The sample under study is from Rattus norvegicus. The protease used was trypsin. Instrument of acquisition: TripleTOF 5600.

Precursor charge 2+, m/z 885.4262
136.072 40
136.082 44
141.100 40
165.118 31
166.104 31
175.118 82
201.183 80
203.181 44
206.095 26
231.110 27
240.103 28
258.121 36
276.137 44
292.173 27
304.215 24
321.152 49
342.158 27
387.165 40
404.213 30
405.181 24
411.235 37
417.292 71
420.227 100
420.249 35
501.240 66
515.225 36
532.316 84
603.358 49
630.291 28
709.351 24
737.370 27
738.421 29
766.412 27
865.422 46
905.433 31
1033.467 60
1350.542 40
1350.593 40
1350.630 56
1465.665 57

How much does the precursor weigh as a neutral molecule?
Result 1768.838 Da; calc: (m/z − 1.00728) × 2.

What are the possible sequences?
- [iTRAQ8plex]-DSTEQFQEYYR	0.99

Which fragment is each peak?
175.118: y1; 501.240: y3; 630.291: y4; 905.433: y6; 1033.467: y7; 1350.593: y10; 737.370: b4; 865.422: b5; 321.152: y2-NH3